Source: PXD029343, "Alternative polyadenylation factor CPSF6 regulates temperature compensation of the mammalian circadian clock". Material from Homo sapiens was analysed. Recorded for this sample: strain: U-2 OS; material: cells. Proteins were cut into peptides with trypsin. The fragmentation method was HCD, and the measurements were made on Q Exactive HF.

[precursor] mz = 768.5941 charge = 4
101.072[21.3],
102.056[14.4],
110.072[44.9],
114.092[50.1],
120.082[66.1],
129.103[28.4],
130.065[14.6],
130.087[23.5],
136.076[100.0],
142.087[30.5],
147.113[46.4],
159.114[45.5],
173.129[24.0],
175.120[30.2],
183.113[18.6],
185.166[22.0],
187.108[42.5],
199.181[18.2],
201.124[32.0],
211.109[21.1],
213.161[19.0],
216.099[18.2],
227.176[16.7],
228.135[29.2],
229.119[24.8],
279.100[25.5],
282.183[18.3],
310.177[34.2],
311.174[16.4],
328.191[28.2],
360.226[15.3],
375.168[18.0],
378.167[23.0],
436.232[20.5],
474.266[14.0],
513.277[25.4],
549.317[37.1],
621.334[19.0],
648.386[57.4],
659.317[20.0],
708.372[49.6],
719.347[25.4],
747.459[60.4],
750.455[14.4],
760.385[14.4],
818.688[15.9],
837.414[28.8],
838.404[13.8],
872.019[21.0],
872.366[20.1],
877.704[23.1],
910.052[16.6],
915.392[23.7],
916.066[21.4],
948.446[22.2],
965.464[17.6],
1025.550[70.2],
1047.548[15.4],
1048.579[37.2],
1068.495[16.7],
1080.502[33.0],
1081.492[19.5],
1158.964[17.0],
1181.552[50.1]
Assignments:
101.072 immonium Q
102.056 immonium E
110.072 immonium H
114.092 a1
136.076 immonium Y
142.087 b1
175.120 y1
201.124 a2
211.109 b2-H2O
229.119 b2
310.177 b3-H2O
328.191 b3
659.317 y5
877.704 y22 3+
915.392 y23 3+
1158.964 y19 2+
Possible identities: {"(ac)-VSVINTVDTSHEDM(ox)IHDAQM(ox)DYYGTR": "very likely, 90%"}
Modified residues: acetylation on the N-terminus, oxidation on M14 and oxidation on M20
Calculated monoisotopic mass: 3070.3284 Da
Bond coverage: 7 of 25
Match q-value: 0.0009
Source protein: Protein SEC13 homolog (SEC13, P55735)
Residues: 2-27
Likely co-fragmented peptide: GAHGIIVVYDVTDQESFNNVK/3 at m/z 769.06, with y1 147.113, y3 360.226, b5 436.232, y4 474.266, b6 549.317, y5 621.334, b7 648.386, y6 708.372, b8 747.459, y7 837.414, b10 1025.550, y9 1080.502, y10 1181.552